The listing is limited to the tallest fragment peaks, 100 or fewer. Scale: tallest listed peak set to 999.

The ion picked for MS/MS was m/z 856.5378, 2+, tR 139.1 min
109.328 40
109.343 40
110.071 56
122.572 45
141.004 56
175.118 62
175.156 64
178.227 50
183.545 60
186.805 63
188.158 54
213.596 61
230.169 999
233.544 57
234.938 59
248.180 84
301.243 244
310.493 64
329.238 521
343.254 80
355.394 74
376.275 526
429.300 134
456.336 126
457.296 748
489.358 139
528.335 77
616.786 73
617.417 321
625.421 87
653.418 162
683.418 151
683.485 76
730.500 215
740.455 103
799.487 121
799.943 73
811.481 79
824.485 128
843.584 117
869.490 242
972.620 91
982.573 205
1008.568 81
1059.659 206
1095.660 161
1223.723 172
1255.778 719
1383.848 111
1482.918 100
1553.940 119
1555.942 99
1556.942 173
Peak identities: y1 (376.275), y2 (489.358), y3 (617.417), y4 (730.500), y5 (843.584), y6 (972.620), y7 (1059.659), y9 (1255.778), y10 (1383.848), b1 (329.238), b2 (457.296), b4 (653.418), b5 (740.455), b6 (869.490), b7 (982.573), b8 (1095.660), b9 (1223.723), y10-H2O²⁺ (683.418), a1 (301.243), a2 (429.300), a4 (625.421), intact tag (230.169)
Best candidate: [+229.1629]-VQPVSEILQLK[+229.1629]
Probability correct: 0.99
Modifications: a TMT 6/10/11-plex tag on the N-terminus and a TMT 6/10/11-plex tag on K11; Error: -2.3 ppm; Protein match: Ectonucleotide pyrophosphatase/phosphodiesterase family member 3 (ENPP3, A0ABI7XG65); Taxon: Felis catus; Precursor neutral mass: 1711.061 Da; Residues whose order the peaks leave open: P3-V4

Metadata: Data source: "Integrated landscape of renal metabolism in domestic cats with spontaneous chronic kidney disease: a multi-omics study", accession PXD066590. The sample derives from Felis catus. Enzyme: trypsin. Data were collected on Orbitrap Fusion Lumos.